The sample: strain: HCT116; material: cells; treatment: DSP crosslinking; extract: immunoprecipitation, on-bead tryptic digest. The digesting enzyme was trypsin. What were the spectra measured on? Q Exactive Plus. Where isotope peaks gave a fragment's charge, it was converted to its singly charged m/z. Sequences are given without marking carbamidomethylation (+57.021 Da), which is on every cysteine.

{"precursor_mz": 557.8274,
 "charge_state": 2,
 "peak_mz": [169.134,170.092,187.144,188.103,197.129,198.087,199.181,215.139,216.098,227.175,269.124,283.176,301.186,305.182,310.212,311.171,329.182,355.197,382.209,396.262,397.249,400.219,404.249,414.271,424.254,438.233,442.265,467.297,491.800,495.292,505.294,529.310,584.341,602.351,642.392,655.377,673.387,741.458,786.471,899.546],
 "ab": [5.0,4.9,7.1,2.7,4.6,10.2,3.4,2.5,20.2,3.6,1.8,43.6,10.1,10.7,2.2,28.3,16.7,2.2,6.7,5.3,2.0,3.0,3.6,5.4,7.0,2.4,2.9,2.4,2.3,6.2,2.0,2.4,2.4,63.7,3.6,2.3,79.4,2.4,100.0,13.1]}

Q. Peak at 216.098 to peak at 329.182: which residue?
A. Delta = 113.084; match: leucine or isoleucine (L/I) (residue mass 113.084).

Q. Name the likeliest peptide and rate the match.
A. GGTILAPTVSAK 0.99

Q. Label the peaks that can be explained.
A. 187.14 [internal TI-CO]; 188.10 [a(3)]; 197.13 [internal TI-H2O]; 198.09 [b(3)-H2O]; 199.18 [internal IL-CO]; 215.14 [internal TI]; 216.10 [b(3)]; 227.18 [internal IL]; 301.19 [a(4)]; 305.18 [y(3)]; 311.17 [b(4)-H2O]; 329.18 [b(4)]; 404.25 [y(4)]; 414.27 [a(5)]; 424.25 [b(5)-H2O]; 442.27 [b(5)]; 491.80 [y(10)-H2O 2+]; 495.29 [b(6)-H2O]; 505.29 [y(5)]; 584.34 [y(6)-H2O]; 602.35 [y(6)]; 655.38 [y(7)-H2O]; 673.39 [y(7)]; 786.47 [y(8)]; 899.55 [y(9)]

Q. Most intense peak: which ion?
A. m/z 786.471 is assigned as y(8), that is, the last 8 residues (LAPTVSAK), charge 1+.

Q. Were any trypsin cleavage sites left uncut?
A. Missed sites: 0.

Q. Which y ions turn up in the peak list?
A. y3, y4, y5, y6, y7, y8 and y9.

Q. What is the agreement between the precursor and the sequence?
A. The mass error is +0.8 ppm, as the calculated m/z is 557.8270.